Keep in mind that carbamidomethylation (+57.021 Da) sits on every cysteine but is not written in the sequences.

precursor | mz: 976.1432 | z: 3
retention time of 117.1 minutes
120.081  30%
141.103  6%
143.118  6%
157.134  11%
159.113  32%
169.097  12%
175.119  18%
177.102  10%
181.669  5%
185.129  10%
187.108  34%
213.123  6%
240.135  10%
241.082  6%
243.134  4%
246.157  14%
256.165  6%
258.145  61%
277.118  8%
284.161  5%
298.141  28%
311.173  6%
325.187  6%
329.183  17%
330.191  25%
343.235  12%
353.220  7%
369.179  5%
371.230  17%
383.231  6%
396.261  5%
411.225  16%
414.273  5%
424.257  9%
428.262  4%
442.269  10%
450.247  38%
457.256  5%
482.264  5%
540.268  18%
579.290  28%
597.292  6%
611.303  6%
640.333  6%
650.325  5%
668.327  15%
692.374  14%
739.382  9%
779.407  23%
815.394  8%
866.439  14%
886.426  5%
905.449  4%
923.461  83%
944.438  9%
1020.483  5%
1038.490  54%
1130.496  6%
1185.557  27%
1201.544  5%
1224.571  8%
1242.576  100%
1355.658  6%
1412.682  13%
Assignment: SVAIAPAELEGAFEEGIGFDGSSIEGFAR (prob. 99%)
Modified residues: none; Precursor error: +1.5 ppm; Intensity explained: 80%; Bond coverage: 17 of 28; Protein: Glutamine synthetase (glnA2, P9WN37); Location: 33-61; Organism: Mycobacterium tuberculosis; Measured neutral mass: 2925.408 Da; Order not shown by the fragments: S1-V2, P6-E15, G26-F27
Peak identities: 175.119 [y1], 246.157 [y2], 450.247 [y4], 579.290 [y5], 692.374 [y6], 779.407 [y7], 866.439 [y8], 923.461 [y9], 1038.490 [y10], 1185.557 [y11], 1242.576 [y12], 1355.658 [y13], 1412.682 [y14], 187.108 [b2], 258.145 [b3], 371.230 [b4], 442.269 [b5], 905.449 [y9-H2O], 1020.483 [y10-H2O], 1224.571 [y12-H2O], 169.097 [b2-H2O], 240.135 [b3-H2O], 353.220 [b4-H2O], 424.257 [b5-H2O], 159.113 [a2], 343.235 [a4], 414.273 [a5], 157.134 [AI-CO internal], 185.129 [AI internal], 243.134 [EL internal], 256.165 [AIA internal], 277.118 [FE internal], 298.141 [PAE internal], 369.179 [APAE internal], 411.225 [PAEL internal], 540.268 [PAELE internal], 597.292 [PAELEG internal], 120.081 [F immonium]

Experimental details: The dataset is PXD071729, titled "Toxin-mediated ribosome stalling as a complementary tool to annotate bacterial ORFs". Source species: Mycobacterium tuberculosis H37Rv. Protease: trypsin. Source instrument: Orbitrap Eclipse.